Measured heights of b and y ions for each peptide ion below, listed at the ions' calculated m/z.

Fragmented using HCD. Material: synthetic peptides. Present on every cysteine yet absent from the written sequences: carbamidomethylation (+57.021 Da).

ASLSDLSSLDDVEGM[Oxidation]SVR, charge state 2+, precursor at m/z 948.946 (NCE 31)
159.076	19	b2
175.119	48	y1
272.160	20	b3
274.187	12	y2
359.193	24	b4
361.219	31	y3
474.219	44	b5
565.276	56	y5
587.304	13	b6
674.336	6	b7
694.319	50	y6
793.387	29	y7
908.414	46	y8
1023.441	90	y9
1136.525	45	y10
1223.557	86	y11
1310.589	100	y12
1423.673	24	y13
1538.700	14	y14
1625.732	13	y15

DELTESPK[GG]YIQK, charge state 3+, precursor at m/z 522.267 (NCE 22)
147.113	6	y1
245.077	54	b2
275.171	4	y2
358.161	9	b3
388.255	3	y3
397.232	1	y5^2+
445.758	28	y6^2+
459.209	4	b4
489.274	21	y7^2+
551.319	10	y4
553.796	10	y8^2+
588.251	1	b5
604.320	54	y9^2+
660.862	100	y10^2+
675.283	2	b6
725.383	2	y11^2+
793.457	2	y5
890.509	12	y6
977.541	11	y7
1106.584	4	y8
1177.537	1	b9

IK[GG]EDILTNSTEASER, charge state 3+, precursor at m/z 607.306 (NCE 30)
175.119	12	y1
304.162	3	y2
356.229	5	b2
391.194	20	y3
462.231	51	y4
464.261	7	b7^2+
564.798	6	b9^2+
591.273	64	y5
600.299	25	b4
692.321	62	y6
713.383	100	b5
715.362	4	b12^2+
779.353	55	y7
826.467	52	b6
893.396	48	y8
927.515	14	b7
994.444	26	y9

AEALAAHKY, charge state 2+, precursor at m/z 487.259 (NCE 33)
182.081	19	y1
201.087	100	b2
272.124	50	b3
295.158	3	y5^2+
310.176	23	y2
351.700	7	y6^2+
385.208	5	b4
387.219	10	y7^2+
447.235	32	y3
451.740	5	y8^2+
456.245	2	b5
518.272	19	y4
527.282	2	b6
589.309	52	y5
702.393	29	y6
773.430	57	y7
792.436	6	b8
902.473	5	y8

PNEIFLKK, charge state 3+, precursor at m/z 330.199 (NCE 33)
147.113	43	y1
194.650	2	y3^2+
212.103	71	b2
268.184	4	y4^2+
275.208	48	y2
341.146	100	b3
388.292	24	y3
389.247	3	y6^2+
454.230	13	b4
535.360	24	y4
648.444	7	y5
777.487	2	y6

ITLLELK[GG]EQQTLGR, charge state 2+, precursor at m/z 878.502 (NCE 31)
175.119	13	y1
215.139	30	b2
232.140	44	y2
328.223	31	b3
345.224	20	y3
441.307	19	b4
446.272	41	y4
537.289	8	y8^2+
570.350	30	b5
574.331	26	y5
593.831	23	y9^2+
658.352	10	y10^2+
683.434	9	b6
702.389	42	y6
714.894	21	y11^2+
771.436	23	y12^2+
821.960	30	y13^2+
831.432	100	y7
925.572	9	b7
1054.614	5	b8
1073.570	95	y8
1182.673	5	b9
1186.654	82	y9
1315.696	84	y10
1428.781	27	y11
1541.865	10	y12

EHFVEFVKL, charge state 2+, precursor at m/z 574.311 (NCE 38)
132.102	10	y1
260.197	64	y2
267.109	100	b2
359.265	6	y3
414.177	81	b3
506.334	5	y4
508.764	1	b8^2+
509.790	2	y8^2+
513.246	27	b4
635.376	4	y5
642.288	42	b5
734.445	3	y6
789.357	22	b6
881.513	6	y7
888.425	3	b7
1016.520	1	b8

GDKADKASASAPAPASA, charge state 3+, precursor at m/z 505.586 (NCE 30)
177.087	42	y2
248.124	3	y3
301.151	3	b3
345.177	18	y4
372.188	1	b4
422.712	2	b9^2+
466.228	1	b10^2+
487.215	3	b5
501.746	17	b11^2+
513.267	2	y6
550.273	18	b12^2+
572.286	9	y13^2+
585.791	100	b13^2+
615.310	2	b6
634.318	12	b14^2+
669.836	15	b15^2+
686.347	1	b7
713.352	1	b16^2+
773.379	2	b8
844.416	3	b9
931.448	3	b10
1002.485	13	b11
1099.538	2	b12
1170.575	6	b13

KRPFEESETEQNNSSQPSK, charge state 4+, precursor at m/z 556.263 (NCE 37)
147.113	24	y1
166.102	7	y3^2+
234.145	24	y2
285.203	11	b2
331.198	100	y3
394.208	5	b6^2+
437.725	7	b7^2+
459.256	3	y4
502.246	14	b8^2+
546.288	24	y5
552.770	19	b9^2+
617.291	16	b10^2+
633.320	32	y6
658.367	11	b5
681.320	11	b11^2+
738.342	5	b12^2+
747.363	14	y7
787.410	15	b6
861.406	10	y8
874.442	7	b7
1003.484	17	b8
1233.575	6	b10

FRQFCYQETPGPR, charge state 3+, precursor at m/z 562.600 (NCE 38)
165.100	2	y3^2+
175.119	11	y1
213.627	19	y4^2+
272.172	6	y2
290.156	3	b4^2+
304.177	13	b2
329.193	14	y3
370.171	3	b5^2+
392.701	1	y7^2+
426.246	100	y4
432.235	18	b3
451.703	2	b6^2+
527.294	35	y5
579.304	31	b4
656.336	46	y6
739.334	40	b5
784.395	19	y7
902.398	12	b6
947.458	8	y8
1030.456	8	b7
1159.499	4	b8

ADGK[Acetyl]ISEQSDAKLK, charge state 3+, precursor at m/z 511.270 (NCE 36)
147.113	36	y1
187.071	51	b2
230.168	8	y4^2+
244.093	5	b3
260.197	39	y2
287.682	2	y5^2+
331.198	6	y6^2+
388.292	24	y3
395.227	7	y7^2+
414.198	44	b4
459.329	58	y4
459.748	2	y8^2+
503.264	31	y9^2+
527.282	11	b5
559.806	19	y10^2+
574.356	36	y5
614.314	5	b6
661.388	96	y6
673.370	7	y12^2+
743.357	3	b7
789.446	37	y7
918.489	28	y8
1005.521	100	y9
1118.605	36	y10

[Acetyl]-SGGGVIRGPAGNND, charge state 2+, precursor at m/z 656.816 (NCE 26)
187.071	2	b2
244.093	29	b3
248.088	31	y2
301.114	100	b4
362.131	7	y3
400.183	64	b5
419.152	12	y4
490.189	3	y5
506.762	3	y10^2+
513.267	6	b6
533.275	5	b12^2+
563.784	3	y12^2+
587.242	10	y6
590.297	13	b13^2+
592.294	11	y13^2+
644.263	36	y7
669.368	71	b7
726.389	22	b8
800.365	51	y8
894.479	49	b10
913.449	76	y9
951.501	17	b11
1012.517	6	y10
1065.544	25	b12
1069.538	4	y11

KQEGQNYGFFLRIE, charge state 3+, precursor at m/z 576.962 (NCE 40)
148.060	10	y1
257.161	8	b2
261.145	6	y2
286.145	2	b5^2+
339.203	4	y5^2+
343.167	3	b6^2+
386.203	11	b3
417.246	37	y3
424.698	3	b7^2+
443.225	6	b4
453.209	2	b8^2+
530.330	78	y4
571.283	20	b5
677.398	100	y5
685.326	39	b6
824.466	39	y6
848.390	2	b7
881.488	81	y7
905.411	8	b8
1044.551	5	y8
1052.480	2	b9